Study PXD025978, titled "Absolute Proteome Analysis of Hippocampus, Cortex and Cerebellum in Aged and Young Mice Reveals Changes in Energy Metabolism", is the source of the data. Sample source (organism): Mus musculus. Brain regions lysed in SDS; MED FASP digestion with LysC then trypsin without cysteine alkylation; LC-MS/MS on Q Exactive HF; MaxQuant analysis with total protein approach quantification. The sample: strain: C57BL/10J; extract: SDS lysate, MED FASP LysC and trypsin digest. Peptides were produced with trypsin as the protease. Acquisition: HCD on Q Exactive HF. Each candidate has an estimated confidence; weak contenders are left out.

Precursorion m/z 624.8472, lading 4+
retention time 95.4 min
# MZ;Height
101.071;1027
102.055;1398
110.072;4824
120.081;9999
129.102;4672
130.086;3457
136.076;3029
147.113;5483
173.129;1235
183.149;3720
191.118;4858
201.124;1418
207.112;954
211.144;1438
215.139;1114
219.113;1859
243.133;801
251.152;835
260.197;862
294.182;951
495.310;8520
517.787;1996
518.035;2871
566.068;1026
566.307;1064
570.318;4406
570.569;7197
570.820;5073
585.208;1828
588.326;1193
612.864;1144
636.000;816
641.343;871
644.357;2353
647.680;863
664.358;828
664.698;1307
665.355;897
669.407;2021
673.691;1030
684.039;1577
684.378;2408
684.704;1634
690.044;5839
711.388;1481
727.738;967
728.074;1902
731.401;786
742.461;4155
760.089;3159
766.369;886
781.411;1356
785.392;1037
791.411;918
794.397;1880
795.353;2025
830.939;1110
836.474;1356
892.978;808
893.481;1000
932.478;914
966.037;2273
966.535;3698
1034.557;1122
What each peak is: 147.113 y(1) +K, 260.197 y(2) +L, 742.461 y(12)++, 495.310 y(12)+++, 966.037 y(16)++, 644.357 y(16)+++, 1034.557 y(17)++ +H, 690.044 y(17)+++, 727.738 y(18)+++ +L, 760.089 y(19)+++ +P, 570.318 y(19)++++, 219.113 b(2) +FA, 566.307 b(5) +PLH, 129.102 y(1)-H2O, 130.086 y(1)-NH3, 766.369 b(7)-H2O, 191.118 a(2), 183.149 PL-CO internal, 211.144 PL internal, 251.152 LH internal, 110.072 Imm-H, 120.081 Imm-F, 570.569 y(19)++++ isotope, 570.820 y(19)++++ 2nd isotope, 728.074 y(18)+++ isotope, 966.535 y(16)++ isotope
Candidates, best first:
- FAPLHSMNDLRVPFIRDNLLK, probability 0.90
PTMs: none | Elemental formula: C114H182N32O29S | Calculated mass: 2495.3471 Da | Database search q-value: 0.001 | Protein match: Ubiquinone biosynthesis O-methyltransferase, mitochondrial (Coq3, Q8BMS4) | Residues: 115-135 | Organism: Mus musculus | Residues whose order the peaks leave open: F1-A2, S6-D9, L10-L19